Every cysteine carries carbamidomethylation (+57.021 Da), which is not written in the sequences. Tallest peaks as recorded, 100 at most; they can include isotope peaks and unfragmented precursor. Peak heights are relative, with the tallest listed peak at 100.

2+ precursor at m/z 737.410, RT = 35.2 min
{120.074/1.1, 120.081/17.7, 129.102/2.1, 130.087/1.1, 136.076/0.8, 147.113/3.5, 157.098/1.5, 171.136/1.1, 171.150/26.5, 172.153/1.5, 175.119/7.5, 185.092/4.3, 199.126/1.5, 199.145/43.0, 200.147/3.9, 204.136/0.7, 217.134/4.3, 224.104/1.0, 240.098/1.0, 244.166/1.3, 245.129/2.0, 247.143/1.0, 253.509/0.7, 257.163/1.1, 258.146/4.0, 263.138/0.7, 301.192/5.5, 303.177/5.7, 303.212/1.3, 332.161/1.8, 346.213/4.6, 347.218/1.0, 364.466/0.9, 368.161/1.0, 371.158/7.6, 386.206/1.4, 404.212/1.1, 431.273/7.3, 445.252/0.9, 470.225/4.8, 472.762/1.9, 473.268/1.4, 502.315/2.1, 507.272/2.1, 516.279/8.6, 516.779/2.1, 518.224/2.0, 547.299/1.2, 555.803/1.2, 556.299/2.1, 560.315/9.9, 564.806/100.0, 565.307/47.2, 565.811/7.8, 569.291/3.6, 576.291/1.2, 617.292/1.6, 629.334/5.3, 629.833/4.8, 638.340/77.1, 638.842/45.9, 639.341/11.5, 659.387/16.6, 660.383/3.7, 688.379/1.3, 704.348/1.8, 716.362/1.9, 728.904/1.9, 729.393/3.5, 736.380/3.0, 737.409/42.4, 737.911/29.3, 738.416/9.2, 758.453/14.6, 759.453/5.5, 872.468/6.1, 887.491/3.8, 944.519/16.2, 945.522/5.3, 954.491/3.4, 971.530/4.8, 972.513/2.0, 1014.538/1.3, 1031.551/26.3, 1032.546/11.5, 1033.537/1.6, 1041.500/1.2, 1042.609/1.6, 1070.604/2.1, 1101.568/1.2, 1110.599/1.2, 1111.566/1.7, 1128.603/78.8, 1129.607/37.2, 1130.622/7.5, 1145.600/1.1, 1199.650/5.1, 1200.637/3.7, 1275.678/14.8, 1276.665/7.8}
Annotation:
| m/z | ion |
|---|---|
| 120.08 | F immonium |
| 157.10 | PS-CO internal |
| 171.15 | a2 |
| 172.15 | a2 isotope |
| 175.12 | y1 |
| 185.09 | PS internal |
| 199.15 | b2 |
| 200.15 | b2 isotope |
| 217.13 | FP-CO internal |
| 245.13 | FP internal |
| 247.14 | VF internal |
| 257.16 | QK internal |
| 303.21 | y2 |
| 332.16 | FPS internal |
| 346.21 | b3 |
| 347.22 | b3 isotope |
| 371.16 | PSGE internal |
| 386.21 | EQK internal |
| 431.27 | y3 |
| 470.23 | PSGEV internal |
| 472.76 | y8 2+ |
| 473.27 | y8 2+ isotope |
| 507.27 | y9-H2O 2+ |
| 516.28 | y9 2+ |
| 516.78 | y9 2+ isotope |
| 555.80 | y10-H2O 2+ |
| 560.32 | y4 |
| 564.81 | y10 2+ |
| 565.31 | y10 2+ isotope |
| 565.81 | y10 2+ 2nd isotope |
| 569.29 | PSGEVV internal |
| 629.33 | y11-H2O 2+ |
| 629.83 | y11-H2O 2+ isotope |
| 638.34 | y11 2+ |
| 638.84 | y11 2+ isotope |
| 639.34 | y11 2+ 2nd isotope |
| 659.39 | y5 |
| 716.36 | b7 |
| 737.41 | prec 2+ |
| 737.91 | prec 2+ isotope |
| 738.42 | prec 2+ 2nd isotope |
| 758.45 | y6 |
| 759.45 | y6 isotope |
| 887.49 | y7 |
| 944.52 | y8 |
| 945.52 | y8 isotope |
| 1031.55 | y9 |
| 1032.55 | y9 isotope |
| 1110.60 | y10-H2O |
| 1128.60 | y10 |
| 1129.61 | y10 isotope |
| 1275.68 | y11 |
Proposed sequence: VVFPSGEVVEQKR (99%)
Modified residues: none | Molecular formula: C66H108N18O20 | Backbone bonds with an ion: 11 of 12 | From protein: rRNA methyltransferase 3, mitochondrial (MRM3, Q9HC36) | Position in protein: 40-52 | Order not fixed by the main ion series: none

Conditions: The biological source of the sample is Homo sapiens. Proteins were proteolysed with trypsin. Acquired with HCD fragmentation.